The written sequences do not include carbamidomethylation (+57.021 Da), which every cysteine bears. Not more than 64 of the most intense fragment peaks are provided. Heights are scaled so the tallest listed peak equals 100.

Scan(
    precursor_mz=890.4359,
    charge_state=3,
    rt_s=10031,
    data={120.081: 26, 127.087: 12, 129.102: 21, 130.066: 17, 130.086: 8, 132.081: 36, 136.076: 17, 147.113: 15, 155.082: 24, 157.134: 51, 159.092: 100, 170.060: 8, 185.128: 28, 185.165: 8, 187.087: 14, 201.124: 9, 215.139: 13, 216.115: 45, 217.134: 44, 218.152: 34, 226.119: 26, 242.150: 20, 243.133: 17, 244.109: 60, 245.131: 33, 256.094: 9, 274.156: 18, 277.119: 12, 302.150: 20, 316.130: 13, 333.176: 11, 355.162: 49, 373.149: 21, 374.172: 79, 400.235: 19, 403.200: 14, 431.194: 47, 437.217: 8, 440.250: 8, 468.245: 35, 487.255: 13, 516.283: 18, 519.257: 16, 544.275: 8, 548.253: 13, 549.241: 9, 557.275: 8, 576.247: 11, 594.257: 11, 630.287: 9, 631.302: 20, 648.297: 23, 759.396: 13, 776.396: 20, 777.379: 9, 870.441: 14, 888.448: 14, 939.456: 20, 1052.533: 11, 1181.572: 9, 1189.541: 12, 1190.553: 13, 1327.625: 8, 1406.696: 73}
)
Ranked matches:
1. ALGWEYGPFEIPQEIYKEWDAK	confident, 99%
PTMs: none
Elemental formula: C128H177N27O36
Monoisotopic mass: 2668.2850 Da
Mass error: +0.3 ppm
Share of listed intensity explained: 56%
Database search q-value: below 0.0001
Source protein: Transketolase (tktA, B4EUH6)
Residues: 276-297
Order not shown by the fragments: A1-L2, W4-E5, Y6-I11, P12-Q13
Matched peaks: immonium F at 120.08; y1-H2O at 129.10; y1-NH3 at 130.09; immonium Y at 136.08; y1 at 147.11; a2 at 157.13; immonium W at 159.09; b2 at 185.13; y2-NH3 at 201.12; y2 at 218.15; b3 at 242.15; int(GPF) at 302.15; y3 at 333.18; int(PQE) at 355.16; int(GWE) at 373.15; int(PFE) at 374.17; int(GPFE) at 431.19; int(EIPQ) at 468.25; int(PFEI) at 487.26; y4 at 519.26; b5 at 557.28; y5-H2O at 630.29; y5 at 648.30; y6 at 776.40; y7 at 939.46; y8 at 1052.53; y9 at 1181.57; y11 at 1406.70

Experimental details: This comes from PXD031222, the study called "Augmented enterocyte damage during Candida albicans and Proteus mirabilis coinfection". Organisms in this study: Candida albicans and Proteus mirabilis HI4320. Proteins were proteolysed with trypsin. Instrument for these spectra: Q Exactive HF.